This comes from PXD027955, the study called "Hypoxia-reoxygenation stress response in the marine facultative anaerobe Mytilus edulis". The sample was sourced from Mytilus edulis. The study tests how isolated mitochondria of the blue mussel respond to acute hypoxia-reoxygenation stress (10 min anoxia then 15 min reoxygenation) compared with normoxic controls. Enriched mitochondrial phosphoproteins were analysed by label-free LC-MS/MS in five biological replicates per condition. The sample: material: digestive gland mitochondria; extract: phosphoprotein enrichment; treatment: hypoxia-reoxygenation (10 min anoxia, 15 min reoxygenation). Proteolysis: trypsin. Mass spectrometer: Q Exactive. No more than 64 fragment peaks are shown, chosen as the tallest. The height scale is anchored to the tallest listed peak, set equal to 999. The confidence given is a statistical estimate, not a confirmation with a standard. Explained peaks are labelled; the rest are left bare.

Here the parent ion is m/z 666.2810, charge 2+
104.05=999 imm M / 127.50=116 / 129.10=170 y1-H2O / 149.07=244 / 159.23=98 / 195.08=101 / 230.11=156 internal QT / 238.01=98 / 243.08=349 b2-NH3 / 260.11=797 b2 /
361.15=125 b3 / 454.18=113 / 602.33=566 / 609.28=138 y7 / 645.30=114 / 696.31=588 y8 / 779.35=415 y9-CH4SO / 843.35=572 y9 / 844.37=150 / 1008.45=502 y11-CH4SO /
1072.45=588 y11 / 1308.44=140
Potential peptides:
* MQTQM(ox)SGSSSSGK (confidence 0.90)
Calculated monoisotopic mass: 1330.5493 Da | Precursor error: -1.4 ppm | Explained intensity: 76% | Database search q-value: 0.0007 | Protein: Pyruvate kinase (MEDL_53070, A0A8S3U4G4) | Location: 104-116 | Measured neutral mass: 1330.547 Da